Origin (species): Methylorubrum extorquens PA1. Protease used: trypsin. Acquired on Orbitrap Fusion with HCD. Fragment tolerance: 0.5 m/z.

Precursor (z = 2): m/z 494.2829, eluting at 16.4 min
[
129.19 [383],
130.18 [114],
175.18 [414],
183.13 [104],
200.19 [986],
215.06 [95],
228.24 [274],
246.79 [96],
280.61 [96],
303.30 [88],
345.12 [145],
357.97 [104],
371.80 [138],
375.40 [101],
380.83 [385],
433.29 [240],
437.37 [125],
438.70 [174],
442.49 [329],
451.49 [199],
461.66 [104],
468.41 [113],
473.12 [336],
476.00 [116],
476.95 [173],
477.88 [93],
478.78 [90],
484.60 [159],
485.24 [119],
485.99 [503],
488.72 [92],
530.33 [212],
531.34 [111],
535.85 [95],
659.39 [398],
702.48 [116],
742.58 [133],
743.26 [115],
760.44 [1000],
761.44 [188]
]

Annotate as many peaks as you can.
y1 at 175.18 | y2 at 303.30 | y4 at 530.33 | y5 at 659.39 | y6 at 760.44 | y6++ at 380.83 | y7++ at 437.37 | b2 at 228.24 | a2 at 200.19 | precursor-H2O++ at 485.24 | y6 13C at 761.44

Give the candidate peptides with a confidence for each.
NLTENLKR
Probability: 0.99

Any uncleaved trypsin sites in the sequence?
Yes, 1: after K7.

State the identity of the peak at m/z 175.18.
m/z 175.18 is labelled y1, which refers to the last residue (R), charge 1+.